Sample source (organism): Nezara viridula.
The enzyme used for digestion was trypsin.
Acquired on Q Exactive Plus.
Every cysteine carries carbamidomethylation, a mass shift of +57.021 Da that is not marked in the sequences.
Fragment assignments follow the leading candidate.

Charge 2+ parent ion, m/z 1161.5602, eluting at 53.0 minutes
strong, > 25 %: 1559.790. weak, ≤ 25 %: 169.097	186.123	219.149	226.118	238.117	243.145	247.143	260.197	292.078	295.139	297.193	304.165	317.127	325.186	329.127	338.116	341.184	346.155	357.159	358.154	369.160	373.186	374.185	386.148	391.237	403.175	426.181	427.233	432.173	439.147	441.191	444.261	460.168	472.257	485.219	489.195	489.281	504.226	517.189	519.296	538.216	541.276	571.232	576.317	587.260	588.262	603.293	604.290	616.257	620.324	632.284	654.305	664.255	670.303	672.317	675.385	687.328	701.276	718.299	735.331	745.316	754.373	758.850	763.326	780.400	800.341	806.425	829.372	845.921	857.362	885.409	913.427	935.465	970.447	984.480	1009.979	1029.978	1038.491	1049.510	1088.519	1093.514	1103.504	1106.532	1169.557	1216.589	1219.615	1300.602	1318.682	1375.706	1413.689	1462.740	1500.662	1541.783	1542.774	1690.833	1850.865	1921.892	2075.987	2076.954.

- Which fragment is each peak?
  PA internal at 169.097, a2 at 219.149, GPA internal at 226.118, b2 at 247.143, y2 at 260.197, CM internal at 292.078, b3 at 304.165, GQM internal at 317.127, VGPA internal at 325.186, PAC internal at 329.127, PSGV internal at 341.184, GPAC internal at 386.148, y3 at 391.237, a5 at 444.261, PACM internal at 460.168, b5 at 472.257, y4 at 519.296, y5 at 576.317, a6 at 604.290, b6 at 632.284, y6 at 675.385, a7 at 735.331, b7-H2O at 745.316, b7 at 763.326, y15++ at 780.400, y7 at 806.425, y16++ at 845.921, y8 at 935.465, y19++ at 1009.979, y20-NH3++ at 1029.978, y20++ at 1038.491, y9 at 1049.510, y10-H2O at 1088.519, b11 at 1103.504, y10 at 1106.532, b12 at 1216.589, y11 at 1219.615, y12 at 1318.682, y13 at 1375.706, y14 at 1462.740, y15-H2O at 1541.783, y15-NH3 at 1542.774, y15 at 1559.790, y16 at 1690.833, y17 at 1850.865, y18 at 1921.892, y20 at 2075.987

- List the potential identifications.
  #1 FVGPACMPSGVLGNEMVGQMLK (99%)

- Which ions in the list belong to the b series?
  b2, b3, b5, b6, b7, b11 and b12.

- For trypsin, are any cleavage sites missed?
  Count: 0.